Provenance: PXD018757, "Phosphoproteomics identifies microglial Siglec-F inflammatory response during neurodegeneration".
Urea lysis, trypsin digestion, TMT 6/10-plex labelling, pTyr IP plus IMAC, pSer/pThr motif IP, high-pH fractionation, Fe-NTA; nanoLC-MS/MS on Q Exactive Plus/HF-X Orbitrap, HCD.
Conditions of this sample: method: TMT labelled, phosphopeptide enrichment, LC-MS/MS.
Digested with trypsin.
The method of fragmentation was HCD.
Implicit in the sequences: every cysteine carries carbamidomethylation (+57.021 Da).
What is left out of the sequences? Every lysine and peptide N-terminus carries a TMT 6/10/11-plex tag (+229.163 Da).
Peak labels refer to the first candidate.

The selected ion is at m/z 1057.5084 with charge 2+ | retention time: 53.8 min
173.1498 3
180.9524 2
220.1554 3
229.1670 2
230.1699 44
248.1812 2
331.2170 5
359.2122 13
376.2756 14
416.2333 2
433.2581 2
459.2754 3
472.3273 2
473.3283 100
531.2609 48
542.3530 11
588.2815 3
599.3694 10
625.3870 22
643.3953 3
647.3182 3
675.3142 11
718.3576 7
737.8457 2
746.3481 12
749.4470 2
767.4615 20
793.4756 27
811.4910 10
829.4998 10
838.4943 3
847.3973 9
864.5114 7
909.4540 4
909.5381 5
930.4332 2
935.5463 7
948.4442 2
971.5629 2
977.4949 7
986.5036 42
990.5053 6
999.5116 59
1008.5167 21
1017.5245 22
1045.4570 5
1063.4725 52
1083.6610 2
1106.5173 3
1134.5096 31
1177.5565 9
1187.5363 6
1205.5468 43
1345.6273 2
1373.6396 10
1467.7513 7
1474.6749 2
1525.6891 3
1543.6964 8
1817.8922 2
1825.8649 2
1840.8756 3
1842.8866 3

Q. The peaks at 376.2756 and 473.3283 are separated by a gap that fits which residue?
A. Subtraction gives 97.0527, which matches the residue mass of proline (P) (97.0528).

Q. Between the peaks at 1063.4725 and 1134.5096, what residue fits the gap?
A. That is a gap of 71.0371, so it matches alanine (A) (residue mass 71.0371).

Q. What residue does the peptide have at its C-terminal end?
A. Lysine, written K.

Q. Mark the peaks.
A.
230.1699	tag ion
331.2170	a1
359.2122	b1
376.2756	y1
416.2333	b2
473.3283	y2
531.2609	b3
542.3530	y3-H3PO4
588.2815	b4
643.3953	y4-H3PO4
647.3182	a5
675.3142	b5
718.3576	a6
746.3481	b6
811.4910	y6-H3PO4
847.3973	b7
930.4332	b8-H2O
948.4442	b8
1008.5167	precursor-H3PO4++
1045.4570	b9-H2O
1063.4725	b9
1106.5173	a10
1134.5096	b10
1177.5565	a11
1187.5363	b11-H2O
1205.5468	b11
1373.6396	b13
1474.6749	b14
1543.6964	b15-H3PO4

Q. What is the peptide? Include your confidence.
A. EGDGSATTDAAPATS(ph)PK
Reliability: 99%

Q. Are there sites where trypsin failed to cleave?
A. None present.

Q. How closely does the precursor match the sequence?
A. Theoretical m/z 1057.5064; mass error +1.9 ppm.

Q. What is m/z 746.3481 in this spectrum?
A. The m/z 746.3481 peak is b6, meaning the first 6 residues (EGDGSA), charge 1+.